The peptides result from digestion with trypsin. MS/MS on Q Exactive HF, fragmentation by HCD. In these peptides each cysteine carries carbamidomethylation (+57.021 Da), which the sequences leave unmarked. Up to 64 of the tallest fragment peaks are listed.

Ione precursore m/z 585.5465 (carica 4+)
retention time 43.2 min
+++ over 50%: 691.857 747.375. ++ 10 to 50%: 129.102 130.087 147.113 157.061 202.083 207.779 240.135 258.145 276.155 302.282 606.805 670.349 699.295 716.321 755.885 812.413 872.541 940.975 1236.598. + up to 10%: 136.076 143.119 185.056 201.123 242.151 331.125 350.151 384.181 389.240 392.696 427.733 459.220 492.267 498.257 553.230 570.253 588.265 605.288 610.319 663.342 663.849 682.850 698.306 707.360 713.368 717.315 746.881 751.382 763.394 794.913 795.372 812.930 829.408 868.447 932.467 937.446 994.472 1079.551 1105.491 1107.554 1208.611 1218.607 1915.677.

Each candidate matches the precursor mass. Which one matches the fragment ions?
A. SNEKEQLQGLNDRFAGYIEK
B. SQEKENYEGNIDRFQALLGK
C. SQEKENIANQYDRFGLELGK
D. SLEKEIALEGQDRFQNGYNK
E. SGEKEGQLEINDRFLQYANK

SNEKEQLQGLNDRFAGYIEK, option A.

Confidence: 0.99
Fragment matches: 147.113 y1+, 276.155 y2+, 389.240 y3+, 492.267 y8++, 606.805 y10++, 663.342 y11++, 691.857 y12++, 755.885 y13++, 940.975 y16++, 670.349 y17+++, 713.368 y18+++, 751.382 y19+++, 202.083 b2+, 331.125 b3+, 459.220 b4+, 588.265 b5+, 716.321 b6+, 829.408 b7+, 129.102 y1-H2O+, 130.087 y1-NH3+, 258.145 y2-H2O+, 682.850 y12-H2O++, 746.881 y13-H2O++, 747.375 y13-NH3++, 932.467 y16-NH3++, 185.056 b2-NH3+, 570.253 b5-H2O+, 698.306 b6-H2O+, 699.295 b6-NH3+, 350.151 b6-NH3++, 242.151 int QL, 136.076 imm Y, 663.849 y11++ 13C